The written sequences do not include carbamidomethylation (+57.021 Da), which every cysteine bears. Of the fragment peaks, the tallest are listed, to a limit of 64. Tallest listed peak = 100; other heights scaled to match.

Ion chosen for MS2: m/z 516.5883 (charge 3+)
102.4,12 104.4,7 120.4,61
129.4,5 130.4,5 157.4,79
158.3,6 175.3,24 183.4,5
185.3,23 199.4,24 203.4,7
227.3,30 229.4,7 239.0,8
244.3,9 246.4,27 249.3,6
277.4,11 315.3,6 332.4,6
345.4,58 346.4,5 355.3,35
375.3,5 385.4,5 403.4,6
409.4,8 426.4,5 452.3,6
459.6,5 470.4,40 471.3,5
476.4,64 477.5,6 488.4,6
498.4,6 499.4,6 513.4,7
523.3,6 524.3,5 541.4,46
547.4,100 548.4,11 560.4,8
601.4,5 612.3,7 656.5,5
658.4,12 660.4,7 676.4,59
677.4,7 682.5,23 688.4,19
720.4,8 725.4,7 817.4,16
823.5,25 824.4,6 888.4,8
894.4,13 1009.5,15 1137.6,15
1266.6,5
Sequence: AIPEQDAFEAMVAR (99%)
Modifications: none; Theoretical neutral mass: 1546.7450 Da; Bonds covered: 12 of 13; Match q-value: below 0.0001; Observed mass: 1546.743 Da
What each peak is:
* 175.3 = y1
* 246.4 = y2
* 345.4 = y3
* 476.4 = y4
* 239.0 = y4 2+
* 547.4 = y5
* 676.4 = y6
* 823.5 = y7
* 894.4 = y8
* 1009.5 = y9
* 1137.6 = y10
* 1266.6 = y11
* 682.5 = y12 2+
* 185.3 = b2
* 725.4 = b7
* 658.4 = y6-H2O
* 403.4 = y7-H2O 2+
* 560.4 = y10-H2O 2+
* 157.4 = a2
* 104.4 = imm. M
* 120.4 = imm. F
* 477.5 = y4 M+1
* 548.4 = y5 M+1
* 677.4 = y6 M+1
* 824.4 = y7 M+1

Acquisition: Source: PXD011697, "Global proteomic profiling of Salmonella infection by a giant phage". Species of origin: Salmonella phage SPN3US. Experimental condition: material: cells; medium: M9CA medium with glucose. The digesting enzyme was trypsin. Mass spectrometer: Orbitrap Fusion Lumos. Fragments were measured at unit resolution, so match them within 0.5 m/z.